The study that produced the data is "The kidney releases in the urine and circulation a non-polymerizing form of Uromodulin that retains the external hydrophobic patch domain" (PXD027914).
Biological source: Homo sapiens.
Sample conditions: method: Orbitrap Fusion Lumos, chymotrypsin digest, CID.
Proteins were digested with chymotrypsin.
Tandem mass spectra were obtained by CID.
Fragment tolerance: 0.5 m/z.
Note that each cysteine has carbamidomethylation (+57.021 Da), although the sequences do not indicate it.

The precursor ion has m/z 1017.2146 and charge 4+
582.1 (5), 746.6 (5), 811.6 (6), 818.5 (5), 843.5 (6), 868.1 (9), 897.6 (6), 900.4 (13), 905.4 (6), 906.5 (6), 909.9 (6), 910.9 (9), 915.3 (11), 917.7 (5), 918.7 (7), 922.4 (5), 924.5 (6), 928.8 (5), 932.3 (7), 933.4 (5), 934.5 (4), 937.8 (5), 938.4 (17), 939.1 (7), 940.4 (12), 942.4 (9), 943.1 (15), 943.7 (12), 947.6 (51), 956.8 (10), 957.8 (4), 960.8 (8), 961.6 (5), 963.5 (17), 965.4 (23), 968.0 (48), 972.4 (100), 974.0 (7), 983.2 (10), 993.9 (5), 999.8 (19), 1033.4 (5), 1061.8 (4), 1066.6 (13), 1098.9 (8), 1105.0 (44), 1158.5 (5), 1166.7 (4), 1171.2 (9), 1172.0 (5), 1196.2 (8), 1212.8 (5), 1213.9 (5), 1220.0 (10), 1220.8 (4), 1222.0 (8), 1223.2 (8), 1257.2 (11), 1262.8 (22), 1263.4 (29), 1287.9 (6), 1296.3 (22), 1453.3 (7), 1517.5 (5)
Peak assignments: 1166.7 y20(2+) | 1223.2 y21(2+) +L | 818.5 b7 | 905.4 b8 +S | 1033.4 b9 +K | 868.1 b15(2+) | 1171.2 b20(2+) | 1222.0 b21(2+) +T | 900.4 b23(3+) +KK | 956.8 b25(3+) +LG | 1105.0 b29(3+) | 1196.2 b31(3+) +CN | 1262.8 b33(3+) +AE | 965.4 y8-H2O | 983.2 b17(2+) or y8
Ranking:
* VARETTCSKESNEELTESCETKKLGQSLDCNAEVY	99%
Mods: only the fixed ones; Monoisotopic mass: 4064.8249 Da; Error: +1.1 ppm; Matched intensity: 24%; Bond coverage: 12 of 34; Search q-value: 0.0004; Observed mass: 4064.829 Da